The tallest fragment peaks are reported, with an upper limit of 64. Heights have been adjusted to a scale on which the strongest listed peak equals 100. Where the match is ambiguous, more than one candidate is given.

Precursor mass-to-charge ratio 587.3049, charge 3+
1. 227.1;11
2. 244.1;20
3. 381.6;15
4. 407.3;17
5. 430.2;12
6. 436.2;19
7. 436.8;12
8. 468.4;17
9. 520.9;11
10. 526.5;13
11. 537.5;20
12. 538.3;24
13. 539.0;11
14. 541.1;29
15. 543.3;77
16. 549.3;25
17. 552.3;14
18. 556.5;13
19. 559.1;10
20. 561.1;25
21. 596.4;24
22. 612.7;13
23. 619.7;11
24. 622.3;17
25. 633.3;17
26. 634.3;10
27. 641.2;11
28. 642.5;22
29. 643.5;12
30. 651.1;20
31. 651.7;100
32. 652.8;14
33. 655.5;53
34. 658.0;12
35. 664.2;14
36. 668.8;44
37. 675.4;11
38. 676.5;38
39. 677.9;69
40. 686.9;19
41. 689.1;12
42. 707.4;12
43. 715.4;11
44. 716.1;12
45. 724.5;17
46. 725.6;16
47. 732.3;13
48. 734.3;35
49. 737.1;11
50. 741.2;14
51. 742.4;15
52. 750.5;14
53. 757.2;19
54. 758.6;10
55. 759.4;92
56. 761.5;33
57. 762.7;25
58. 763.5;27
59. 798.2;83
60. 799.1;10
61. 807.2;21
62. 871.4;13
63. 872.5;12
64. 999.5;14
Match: DQSKPWEQPKELKF
Estimated confidence: 99%
Close rivals: none close
Mods: none; Theoretical neutral mass: 1758.8941 Da; Share of listed intensity explained: 34%; Backbone bonds with an ion: 10 of 13; Species: Schizosaccharomyces pombe; Observed mass: 1758.893 Da; Residues whose order the peaks leave open: D1-Q2, P9-E11
Matched peaks:
  407.3 y3
  761.5 y6
  651.7 y10++
  715.4 y11++
  759.4 y12++
  244.1 b2
  556.5 b5
  742.4 b6
  871.4 b7
  436.2 b7++
  999.5 b8
  734.3 b12++
  798.2 b13++
  227.1 b2-NH3
  538.3 b5-H2O

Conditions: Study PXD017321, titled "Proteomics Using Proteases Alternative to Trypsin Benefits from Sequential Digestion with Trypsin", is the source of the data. The sample was taken from Schizosaccharomyces pombe OY26. Conditions of this sample: strain: oy26; material: whole cell lysate; extract: in-gel digest with AspN. Digestion was done with Asp-N. Note that the data were acquired on LTQ Orbitrap Elite with CID fragmentation. Expect fragment mass errors of up to 0.5 m/z.